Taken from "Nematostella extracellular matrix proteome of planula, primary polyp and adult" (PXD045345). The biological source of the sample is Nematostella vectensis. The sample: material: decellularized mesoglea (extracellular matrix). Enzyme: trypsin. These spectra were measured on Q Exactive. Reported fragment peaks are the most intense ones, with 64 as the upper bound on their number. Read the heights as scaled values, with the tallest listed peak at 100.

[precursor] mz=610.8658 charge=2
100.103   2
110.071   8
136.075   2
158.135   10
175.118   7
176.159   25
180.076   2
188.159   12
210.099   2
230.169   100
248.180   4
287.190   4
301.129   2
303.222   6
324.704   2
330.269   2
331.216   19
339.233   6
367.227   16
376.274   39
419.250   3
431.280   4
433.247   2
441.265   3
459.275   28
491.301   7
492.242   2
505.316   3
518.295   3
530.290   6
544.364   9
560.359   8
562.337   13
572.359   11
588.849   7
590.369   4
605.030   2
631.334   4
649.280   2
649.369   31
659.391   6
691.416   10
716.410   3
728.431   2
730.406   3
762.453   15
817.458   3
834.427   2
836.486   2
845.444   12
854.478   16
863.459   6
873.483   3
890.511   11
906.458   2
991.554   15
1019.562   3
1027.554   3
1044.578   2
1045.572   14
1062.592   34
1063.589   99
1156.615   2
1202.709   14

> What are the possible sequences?
[+229.1629]-TQISGEK[+229.1629], near certain

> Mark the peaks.
376.27 is y1, 505.32 is y2, 562.34 is y3, 649.37 is y4, 762.45 is y5, 890.51 is y6, 331.22 is b1, 459.28 is b2, 572.36 is b3, 659.39 is b4, 716.41 is b5, 873.48 is y6-NH3, 441.27 is b2-H2O, 303.22 is a1, 431.28 is a2, 544.36 is a3, 230.17 is intact tag